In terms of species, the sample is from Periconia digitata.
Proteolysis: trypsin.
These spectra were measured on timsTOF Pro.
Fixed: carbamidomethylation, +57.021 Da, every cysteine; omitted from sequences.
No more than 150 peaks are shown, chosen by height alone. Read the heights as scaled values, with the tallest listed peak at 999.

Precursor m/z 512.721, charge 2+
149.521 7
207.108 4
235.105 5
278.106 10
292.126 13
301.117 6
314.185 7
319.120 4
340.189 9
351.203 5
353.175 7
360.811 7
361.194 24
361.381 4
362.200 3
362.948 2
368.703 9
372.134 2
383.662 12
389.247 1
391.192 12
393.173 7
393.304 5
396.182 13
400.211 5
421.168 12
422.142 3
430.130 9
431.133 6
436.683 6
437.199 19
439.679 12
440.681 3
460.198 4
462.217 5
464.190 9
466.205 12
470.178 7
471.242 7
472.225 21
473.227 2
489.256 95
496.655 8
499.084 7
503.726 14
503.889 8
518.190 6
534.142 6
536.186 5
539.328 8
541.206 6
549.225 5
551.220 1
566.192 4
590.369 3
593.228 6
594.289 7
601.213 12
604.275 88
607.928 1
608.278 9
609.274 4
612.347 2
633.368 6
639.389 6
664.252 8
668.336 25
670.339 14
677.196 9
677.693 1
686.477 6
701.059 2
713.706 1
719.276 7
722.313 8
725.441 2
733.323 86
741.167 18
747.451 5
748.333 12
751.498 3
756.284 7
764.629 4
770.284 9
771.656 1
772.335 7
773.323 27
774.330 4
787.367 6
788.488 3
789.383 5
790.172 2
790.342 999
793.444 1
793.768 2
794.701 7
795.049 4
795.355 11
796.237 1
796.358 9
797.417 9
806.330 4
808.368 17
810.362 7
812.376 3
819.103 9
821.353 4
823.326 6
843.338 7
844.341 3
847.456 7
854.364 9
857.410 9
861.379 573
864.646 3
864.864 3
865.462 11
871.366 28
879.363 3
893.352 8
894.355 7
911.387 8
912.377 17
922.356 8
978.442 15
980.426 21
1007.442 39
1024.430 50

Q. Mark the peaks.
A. 207.108 a2, 235.105 b2, 292.126 b3, 361.194 y2, 362.200 y2 iso1, 393.173 a4, 421.168 b4, 471.242 y3-H2O, 472.225 y3-NH3, 473.227 y3-NH3 iso1, 489.256 y3, 503.726 precursor-H2O 2+, 518.190 b5-H2O, 536.186 b5, 604.275 y4, 664.252 b6, 733.323 y5, 772.335 y6-H2O, 773.323 y6-NH3, 774.330 y6-NH3 iso1, 790.342 y6, 861.379 y7

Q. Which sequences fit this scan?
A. YAGEDQWR [0.99]

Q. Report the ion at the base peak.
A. The peak at m/z 790.342 is y6: the last 6 residues (GEDQWR), charge 1+.

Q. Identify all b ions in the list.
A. b2, b3, b4, b5 and b6.